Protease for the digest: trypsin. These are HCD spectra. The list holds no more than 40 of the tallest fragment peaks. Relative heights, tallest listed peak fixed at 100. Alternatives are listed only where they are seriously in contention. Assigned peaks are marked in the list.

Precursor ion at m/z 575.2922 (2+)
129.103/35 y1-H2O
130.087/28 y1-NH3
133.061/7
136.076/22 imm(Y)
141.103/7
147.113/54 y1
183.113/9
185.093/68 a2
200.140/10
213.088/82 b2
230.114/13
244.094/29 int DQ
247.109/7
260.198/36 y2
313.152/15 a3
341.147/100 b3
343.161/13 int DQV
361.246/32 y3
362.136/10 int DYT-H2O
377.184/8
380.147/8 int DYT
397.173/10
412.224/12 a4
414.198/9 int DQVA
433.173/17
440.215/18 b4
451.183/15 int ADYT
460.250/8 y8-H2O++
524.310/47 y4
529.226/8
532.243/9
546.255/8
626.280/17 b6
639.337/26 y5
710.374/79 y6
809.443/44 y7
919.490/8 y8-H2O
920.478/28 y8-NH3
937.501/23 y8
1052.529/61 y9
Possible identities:
1. PDQVADYTLK [very strong]
Precursor mass error: -1.3 ppm; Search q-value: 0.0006; Stretches of unproven order: none